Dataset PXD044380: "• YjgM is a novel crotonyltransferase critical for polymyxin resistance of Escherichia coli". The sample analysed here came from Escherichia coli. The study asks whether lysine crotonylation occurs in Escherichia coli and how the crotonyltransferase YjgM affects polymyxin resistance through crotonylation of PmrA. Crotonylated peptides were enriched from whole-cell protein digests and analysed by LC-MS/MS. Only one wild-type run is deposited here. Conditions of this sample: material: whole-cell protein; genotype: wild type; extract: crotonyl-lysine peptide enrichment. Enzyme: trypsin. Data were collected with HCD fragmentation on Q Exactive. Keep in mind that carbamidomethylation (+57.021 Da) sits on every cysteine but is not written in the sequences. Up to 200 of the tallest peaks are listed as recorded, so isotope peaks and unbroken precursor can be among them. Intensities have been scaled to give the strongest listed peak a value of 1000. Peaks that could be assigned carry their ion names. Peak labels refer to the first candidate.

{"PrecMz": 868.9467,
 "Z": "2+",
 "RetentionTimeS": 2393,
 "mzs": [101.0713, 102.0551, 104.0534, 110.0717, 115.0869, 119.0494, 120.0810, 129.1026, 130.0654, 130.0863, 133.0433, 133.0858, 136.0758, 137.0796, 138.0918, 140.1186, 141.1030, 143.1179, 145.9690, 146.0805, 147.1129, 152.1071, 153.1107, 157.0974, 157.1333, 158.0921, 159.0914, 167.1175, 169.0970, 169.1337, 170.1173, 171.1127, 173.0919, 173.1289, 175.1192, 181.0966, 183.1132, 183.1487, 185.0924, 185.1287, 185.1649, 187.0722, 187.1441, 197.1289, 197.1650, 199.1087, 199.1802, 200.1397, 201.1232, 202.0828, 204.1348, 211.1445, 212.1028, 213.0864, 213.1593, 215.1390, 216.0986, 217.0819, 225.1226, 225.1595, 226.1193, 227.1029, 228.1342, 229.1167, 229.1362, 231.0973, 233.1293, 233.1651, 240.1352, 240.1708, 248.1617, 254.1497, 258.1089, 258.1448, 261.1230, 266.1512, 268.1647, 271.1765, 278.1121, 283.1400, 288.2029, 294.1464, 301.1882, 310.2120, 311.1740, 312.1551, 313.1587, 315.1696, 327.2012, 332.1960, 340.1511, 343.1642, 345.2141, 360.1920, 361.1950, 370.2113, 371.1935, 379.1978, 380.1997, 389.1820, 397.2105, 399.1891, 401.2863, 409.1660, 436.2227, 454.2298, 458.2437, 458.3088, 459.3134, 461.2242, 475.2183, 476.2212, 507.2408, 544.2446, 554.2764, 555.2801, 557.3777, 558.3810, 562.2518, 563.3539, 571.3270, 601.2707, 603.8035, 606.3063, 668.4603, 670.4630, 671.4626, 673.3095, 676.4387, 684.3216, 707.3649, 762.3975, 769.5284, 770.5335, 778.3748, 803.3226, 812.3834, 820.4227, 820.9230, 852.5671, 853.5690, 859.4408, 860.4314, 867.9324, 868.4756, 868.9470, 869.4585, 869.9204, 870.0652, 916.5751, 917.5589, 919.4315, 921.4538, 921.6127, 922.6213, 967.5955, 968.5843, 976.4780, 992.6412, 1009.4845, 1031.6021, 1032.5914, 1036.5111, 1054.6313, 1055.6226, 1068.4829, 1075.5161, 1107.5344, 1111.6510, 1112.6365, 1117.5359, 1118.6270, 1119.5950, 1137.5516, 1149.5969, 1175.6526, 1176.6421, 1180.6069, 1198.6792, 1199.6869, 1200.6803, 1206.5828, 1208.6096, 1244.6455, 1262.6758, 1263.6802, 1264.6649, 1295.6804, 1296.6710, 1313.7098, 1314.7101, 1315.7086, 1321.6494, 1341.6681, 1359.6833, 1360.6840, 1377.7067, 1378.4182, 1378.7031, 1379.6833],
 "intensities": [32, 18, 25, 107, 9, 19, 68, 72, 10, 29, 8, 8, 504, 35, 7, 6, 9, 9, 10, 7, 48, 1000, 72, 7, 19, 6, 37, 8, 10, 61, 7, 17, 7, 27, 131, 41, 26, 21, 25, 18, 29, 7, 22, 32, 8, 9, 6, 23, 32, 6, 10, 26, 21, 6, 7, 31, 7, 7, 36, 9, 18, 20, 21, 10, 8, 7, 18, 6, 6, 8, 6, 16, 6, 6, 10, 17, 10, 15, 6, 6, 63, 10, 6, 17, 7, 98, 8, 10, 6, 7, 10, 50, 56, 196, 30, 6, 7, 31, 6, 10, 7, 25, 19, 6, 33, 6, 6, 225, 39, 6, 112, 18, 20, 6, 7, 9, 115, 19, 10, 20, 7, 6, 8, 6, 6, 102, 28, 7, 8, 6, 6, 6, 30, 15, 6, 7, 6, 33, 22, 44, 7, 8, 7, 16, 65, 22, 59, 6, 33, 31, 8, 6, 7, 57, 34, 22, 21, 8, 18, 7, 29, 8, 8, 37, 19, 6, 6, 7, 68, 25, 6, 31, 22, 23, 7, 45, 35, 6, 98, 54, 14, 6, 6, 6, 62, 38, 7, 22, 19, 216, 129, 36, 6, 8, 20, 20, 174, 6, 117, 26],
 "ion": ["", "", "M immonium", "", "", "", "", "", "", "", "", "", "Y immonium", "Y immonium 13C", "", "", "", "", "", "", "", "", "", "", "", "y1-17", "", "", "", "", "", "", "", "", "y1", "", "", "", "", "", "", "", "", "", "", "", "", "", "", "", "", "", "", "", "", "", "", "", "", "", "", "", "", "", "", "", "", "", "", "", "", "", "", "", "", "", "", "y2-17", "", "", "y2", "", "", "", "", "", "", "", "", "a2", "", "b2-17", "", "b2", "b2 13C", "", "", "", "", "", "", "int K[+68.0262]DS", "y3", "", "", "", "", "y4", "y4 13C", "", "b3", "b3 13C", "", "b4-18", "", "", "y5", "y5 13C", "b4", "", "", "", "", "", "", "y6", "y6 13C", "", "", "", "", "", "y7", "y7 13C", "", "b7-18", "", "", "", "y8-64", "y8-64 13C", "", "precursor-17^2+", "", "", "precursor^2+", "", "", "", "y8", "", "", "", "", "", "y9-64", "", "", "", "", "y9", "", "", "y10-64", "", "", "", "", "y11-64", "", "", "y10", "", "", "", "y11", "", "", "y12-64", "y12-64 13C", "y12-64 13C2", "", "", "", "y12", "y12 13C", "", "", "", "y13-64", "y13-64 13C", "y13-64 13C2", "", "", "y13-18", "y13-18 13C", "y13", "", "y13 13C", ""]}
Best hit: YK[+68.0262]DSGSDM[+15.9949]VLVGLLR
Assignment confidence: 99%
Alternative assignments: none
Mods: crotonylation on K2 and oxidation on M8
Precursor mass error: -1.5 ppm
Bonds covered: 13 of 14
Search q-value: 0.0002
From protein: Hypoxanthine phosphoribosyltransferase (hpt, P0A9M2)
Residues: 29-43
Species: Escherichia coli
Precursor neutral mass: 1735.879 Da